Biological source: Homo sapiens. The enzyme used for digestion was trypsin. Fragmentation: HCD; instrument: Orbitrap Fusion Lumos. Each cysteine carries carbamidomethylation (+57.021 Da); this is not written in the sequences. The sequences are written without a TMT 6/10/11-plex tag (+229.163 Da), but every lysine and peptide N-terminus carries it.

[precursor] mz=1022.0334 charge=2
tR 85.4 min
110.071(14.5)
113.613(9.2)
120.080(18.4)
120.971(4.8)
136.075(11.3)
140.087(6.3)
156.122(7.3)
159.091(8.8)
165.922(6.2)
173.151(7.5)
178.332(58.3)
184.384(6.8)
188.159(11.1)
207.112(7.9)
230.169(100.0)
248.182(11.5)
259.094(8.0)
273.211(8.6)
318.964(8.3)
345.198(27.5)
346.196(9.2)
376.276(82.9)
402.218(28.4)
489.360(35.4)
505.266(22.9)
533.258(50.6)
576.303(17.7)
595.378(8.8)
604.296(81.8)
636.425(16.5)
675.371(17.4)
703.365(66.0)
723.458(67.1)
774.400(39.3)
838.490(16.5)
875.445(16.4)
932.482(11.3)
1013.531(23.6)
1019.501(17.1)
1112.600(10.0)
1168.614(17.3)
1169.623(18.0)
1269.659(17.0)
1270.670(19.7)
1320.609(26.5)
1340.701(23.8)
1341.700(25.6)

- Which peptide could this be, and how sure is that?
  DGMAVATGSWDSFLK
Match confidence: 0.99

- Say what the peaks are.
  230.17: whole tag | 376.28: y1 | 604.30: b4 | 723.46: y4 | 703.37: b5 | 533.26: b3 | 774.40: b6 | 489.36: y2 | 402.22: b2 | 345.20: b1 | 1320.61: b11 | 1341.70: y10 isotope | 1340.70: y10 | 1013.53: prec-NH3++ | 505.27: a3 | 1270.67: y9 isotope | 120.08: F immonium | 1169.62: y8 isotope | 576.30: y8-NH3++ | 675.37: a5 | 1168.61: y8 | 1019.50: b9 | 1269.66: y9 | 636.43: y3 | 838.49: y5 | 875.45: b7 | 932.48: b8 | 159.09: W immonium

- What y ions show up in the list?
  y1, y2, y3, y4, y5, y8, y9 and y10.

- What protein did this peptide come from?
  Guanine nucleotide-binding protein G(I)/G(S)/G(T) subunit beta-2 (GNB2, P62879), residues 323 to 337 (not unique: other genes encoding it, 2).

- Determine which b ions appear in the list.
  b1, b2, b3, b4, b5, b6, b7, b8, b9 and b11.